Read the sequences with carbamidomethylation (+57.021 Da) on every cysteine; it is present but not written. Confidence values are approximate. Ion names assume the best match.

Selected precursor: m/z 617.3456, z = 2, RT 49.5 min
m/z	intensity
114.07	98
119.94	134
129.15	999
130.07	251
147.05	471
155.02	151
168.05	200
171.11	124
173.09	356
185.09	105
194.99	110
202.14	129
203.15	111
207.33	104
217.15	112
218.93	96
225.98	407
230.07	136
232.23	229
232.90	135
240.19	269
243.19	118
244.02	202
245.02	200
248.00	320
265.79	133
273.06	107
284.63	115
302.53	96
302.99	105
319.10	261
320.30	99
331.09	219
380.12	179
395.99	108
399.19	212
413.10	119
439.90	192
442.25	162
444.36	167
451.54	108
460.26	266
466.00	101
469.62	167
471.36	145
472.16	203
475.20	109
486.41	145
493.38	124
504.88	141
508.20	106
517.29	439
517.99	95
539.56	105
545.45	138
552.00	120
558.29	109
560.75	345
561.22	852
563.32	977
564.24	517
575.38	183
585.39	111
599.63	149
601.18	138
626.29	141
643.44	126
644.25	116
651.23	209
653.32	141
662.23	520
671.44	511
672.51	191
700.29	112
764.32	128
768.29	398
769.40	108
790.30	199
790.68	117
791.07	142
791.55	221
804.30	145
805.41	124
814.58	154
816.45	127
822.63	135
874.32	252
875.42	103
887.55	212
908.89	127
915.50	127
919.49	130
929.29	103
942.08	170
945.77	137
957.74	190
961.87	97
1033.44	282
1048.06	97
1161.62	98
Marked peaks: 147.05 y1 +K | 248.00 y2 +T | 319.10 y3 +A | 563.32 y5 +PF | 662.23 y6 +V | 790.30 y7 +K | 919.49 y8 +E | 460.26 y8^2 | 1033.44 y9 +N | 517.29 y9^2 | 561.22 y10^2 +S | 671.44 b6 | 768.29 b7 +P | 230.07 y2-H2O | 173.09 a2 | 119.94 immonium F | 672.51 b6 M+1 | 769.40 b7 M+1
Best candidate: LSNEKVPFATK
Estimated confidence: very high, 99%
Other contenders: n/a
Modified residues: none; Calculated monoisotopic mass: 1232.6765 Da; Precursor error: +0.1 ppm; Bond coverage: 10 of 10; Protein: Chitinase-3-like protein 1 (Chi3l1, Q61362); Position in protein: 320-330; Protein's organism: Mus musculus; Residues whose order the peaks leave open: none

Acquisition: The sample is from Mus musculus. Cleaved with trypsin. Expect fragment mass errors of up to 0.5 m/z.